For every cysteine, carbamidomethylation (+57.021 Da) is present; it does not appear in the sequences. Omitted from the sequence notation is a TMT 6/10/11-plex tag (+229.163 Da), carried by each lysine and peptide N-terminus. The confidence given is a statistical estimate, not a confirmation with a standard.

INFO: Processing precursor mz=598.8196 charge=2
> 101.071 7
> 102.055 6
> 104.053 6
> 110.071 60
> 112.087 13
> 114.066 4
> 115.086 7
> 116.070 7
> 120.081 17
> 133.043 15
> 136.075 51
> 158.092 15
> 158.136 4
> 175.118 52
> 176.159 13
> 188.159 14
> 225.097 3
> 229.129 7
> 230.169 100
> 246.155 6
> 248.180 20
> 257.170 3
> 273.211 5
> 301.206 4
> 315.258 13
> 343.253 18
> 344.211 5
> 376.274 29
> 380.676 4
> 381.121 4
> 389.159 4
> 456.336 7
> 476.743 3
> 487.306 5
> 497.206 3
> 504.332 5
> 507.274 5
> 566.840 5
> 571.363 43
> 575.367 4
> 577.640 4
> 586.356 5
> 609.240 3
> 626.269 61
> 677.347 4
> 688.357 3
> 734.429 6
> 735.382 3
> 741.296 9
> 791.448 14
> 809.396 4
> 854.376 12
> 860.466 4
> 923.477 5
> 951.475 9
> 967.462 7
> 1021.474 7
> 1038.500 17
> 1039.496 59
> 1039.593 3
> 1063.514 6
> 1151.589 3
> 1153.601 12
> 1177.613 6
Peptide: LIDYGCAR (very strong)
Formula: C49[13C]4H86N13[15N]O15S
Calculated monoisotopic mass: 1195.6222 Da
Backbone bonds with an ion: 7 of 7
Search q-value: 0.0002
Stretches of unproven order: none
Fragment annotation: {"112.087": "imm R-NH3", "133.043": "imm C(cam)", "136.075": "imm Y", "158.092": "y1-NH3", "175.118": "y1", "229.129": "y2-NH3", "230.169": "intact tag", "246.155": "y2", "315.258": "a1", "343.253": "b1", "381.121": "internal YGC", "389.159": "y3-NH3", "456.336": "b2", "571.363": "b3", "609.240": "y5-NH3", "626.269": "y5", "734.429": "b4", "741.296": "y6", "791.448": "b5", "854.376": "y7", "923.477": "a6", "951.475": "b6"}

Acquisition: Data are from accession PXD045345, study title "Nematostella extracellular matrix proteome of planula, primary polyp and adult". Species sampled: Nematostella vectensis. Sample details: material: decellularized mesoglea (extracellular matrix). The proteins had been digested by trypsin. The spectra were recorded on Q Exactive.